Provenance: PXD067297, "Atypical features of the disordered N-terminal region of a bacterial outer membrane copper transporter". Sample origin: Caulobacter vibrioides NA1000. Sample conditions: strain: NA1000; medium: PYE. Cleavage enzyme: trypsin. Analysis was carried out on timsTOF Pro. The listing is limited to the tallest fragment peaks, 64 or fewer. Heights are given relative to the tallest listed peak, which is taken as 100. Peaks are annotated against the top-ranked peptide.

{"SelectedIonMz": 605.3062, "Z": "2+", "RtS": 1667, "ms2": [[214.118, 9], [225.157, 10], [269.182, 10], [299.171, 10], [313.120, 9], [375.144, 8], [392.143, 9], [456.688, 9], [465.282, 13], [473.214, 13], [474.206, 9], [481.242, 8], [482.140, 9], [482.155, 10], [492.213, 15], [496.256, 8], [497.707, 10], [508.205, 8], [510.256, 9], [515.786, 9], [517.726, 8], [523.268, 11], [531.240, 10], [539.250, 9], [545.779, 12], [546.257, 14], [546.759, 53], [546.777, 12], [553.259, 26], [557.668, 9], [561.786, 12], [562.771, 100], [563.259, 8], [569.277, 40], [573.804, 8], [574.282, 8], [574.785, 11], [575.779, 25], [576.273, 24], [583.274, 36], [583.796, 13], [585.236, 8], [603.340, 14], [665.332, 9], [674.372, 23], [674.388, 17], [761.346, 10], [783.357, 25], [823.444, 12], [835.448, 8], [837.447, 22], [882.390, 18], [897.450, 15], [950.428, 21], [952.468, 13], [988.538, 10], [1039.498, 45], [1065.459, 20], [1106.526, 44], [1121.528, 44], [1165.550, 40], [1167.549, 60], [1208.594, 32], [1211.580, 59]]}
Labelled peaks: y5 603.340, y6 674.388, y7 837.447, y8 952.468, y9 1039.498, y10-17 1121.528
Top candidate: AVSDYATVDLR
Match confidence: 85%
PTMs: none | Molecular formula: C52H84N14O19 | Theoretical neutral mass: 1208.6037 Da | Precursor mass error: -4.8 ppm | Intensity explained: 13% | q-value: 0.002 | Specificity: one end was not made by the enzyme | Stretches of unproven order: A1-V2, T7-R11